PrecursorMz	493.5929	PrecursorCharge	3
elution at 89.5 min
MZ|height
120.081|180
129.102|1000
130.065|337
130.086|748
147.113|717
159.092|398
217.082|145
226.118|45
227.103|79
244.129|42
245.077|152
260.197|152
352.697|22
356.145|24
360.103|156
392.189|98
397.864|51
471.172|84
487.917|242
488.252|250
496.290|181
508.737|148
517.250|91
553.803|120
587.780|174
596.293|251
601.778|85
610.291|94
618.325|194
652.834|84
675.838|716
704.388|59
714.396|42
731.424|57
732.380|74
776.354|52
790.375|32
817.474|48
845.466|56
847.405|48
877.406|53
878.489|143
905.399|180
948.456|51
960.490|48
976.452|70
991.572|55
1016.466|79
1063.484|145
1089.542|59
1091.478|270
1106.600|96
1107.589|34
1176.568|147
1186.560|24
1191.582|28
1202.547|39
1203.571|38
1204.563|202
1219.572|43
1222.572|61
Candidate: KDEDLFREWLK, probability 99%
Mods: none
Monoisotopic mass: 1477.7565 Da
Precursor mass error: +0.2 ppm
Bonds covered: 9 of 10
Peak labels:
imm F 120.081
y(1)-H2O 129.102
y(1)-NH3 130.086
y(1) 147.113
imm W 159.092
int. DE-CO 217.082
b(2)-H2O 226.118
b(2)-NH3 227.103
b(2) 244.129
int. DE 245.077
y(2) 260.197
b(3)-NH3 356.145
int. DED 360.103
b(4)-NH3 471.172
parent-NH3^3+ 487.917
parent-NH3^3+ 13C 488.252
y(7)^2+ 496.290
b(8)-NH3^2+ 508.737
b(8)^2+ 517.250
y(8)^2+ 553.803
b(9)-NH3^2+ 601.778
b(9)^2+ 610.291
y(9)^2+ 618.325
y(10)^2+ 675.838
y(5)-NH3 714.396
y(5) 731.424
y(6) 878.489
y(7) 991.572
b(8)-NH3 1016.466
y(8) 1106.600
a(9) 1191.582
b(9)-NH3 1202.547
b(9) 1219.572

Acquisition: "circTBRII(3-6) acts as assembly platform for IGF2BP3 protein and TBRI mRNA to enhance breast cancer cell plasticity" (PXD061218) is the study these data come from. Derived from Homo sapiens. The sample: strain: MDA-MB-231; material: cell lysate; extract: RNA pull-down with biotinylated antisense probe, on-bead tryptic digest. Proteolytic enzyme: trypsin. Peptides were fragmented with HCD and the spectra were recorded on Orbitrap Exploris 480.